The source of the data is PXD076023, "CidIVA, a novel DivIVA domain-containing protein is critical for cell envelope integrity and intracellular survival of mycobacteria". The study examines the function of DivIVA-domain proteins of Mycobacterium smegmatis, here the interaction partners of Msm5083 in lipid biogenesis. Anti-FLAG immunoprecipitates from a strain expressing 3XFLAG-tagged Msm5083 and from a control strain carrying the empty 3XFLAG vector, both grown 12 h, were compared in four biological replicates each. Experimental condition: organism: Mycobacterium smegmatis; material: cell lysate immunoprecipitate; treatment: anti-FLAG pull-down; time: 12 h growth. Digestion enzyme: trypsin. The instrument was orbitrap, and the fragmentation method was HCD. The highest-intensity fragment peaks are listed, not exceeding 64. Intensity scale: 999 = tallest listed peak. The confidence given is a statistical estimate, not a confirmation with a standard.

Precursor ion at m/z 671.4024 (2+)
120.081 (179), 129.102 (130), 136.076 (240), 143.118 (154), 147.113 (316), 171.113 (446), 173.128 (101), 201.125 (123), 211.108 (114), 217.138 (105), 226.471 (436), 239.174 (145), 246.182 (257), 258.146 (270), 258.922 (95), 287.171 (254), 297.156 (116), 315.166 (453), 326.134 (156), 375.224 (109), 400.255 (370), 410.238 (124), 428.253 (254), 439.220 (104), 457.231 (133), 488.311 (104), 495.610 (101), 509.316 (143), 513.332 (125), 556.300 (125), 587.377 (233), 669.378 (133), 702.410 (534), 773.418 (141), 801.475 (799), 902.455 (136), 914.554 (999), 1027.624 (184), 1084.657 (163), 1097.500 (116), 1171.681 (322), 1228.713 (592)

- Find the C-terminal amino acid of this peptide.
  Lysine, symbol K.

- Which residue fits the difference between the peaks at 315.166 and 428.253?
  Taking the difference yields 113.087, in agreement with leucine or isoleucine (L/I), residue mass 113.084.

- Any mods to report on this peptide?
  No modification to report.

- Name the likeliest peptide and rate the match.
  1) IGSGLLVDVIEVK - confident

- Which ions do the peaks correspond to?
  y(1) +K = 147.113, y(2) +V = 246.182, y(3) +E = 375.224, y(4) +I = 488.311, y(5) +V = 587.377, y(6) +D = 702.410, y(7) +V = 801.475, y(8) +L = 914.554, y(9) +L = 1027.624, y(10) +G = 1084.657, y(11) +S = 1171.681, y(12) +G = 1228.713, b(2) +IG = 171.113, b(3) +S = 258.146, b(4) +G = 315.166, b(5) +L = 428.253, y(1)-H2O = 129.102, b(4)-H2O = 297.156, b(5)-H2O = 410.238, a(2) = 143.118, a(4) = 287.171, a(5) = 400.255, DVIE internal = 457.231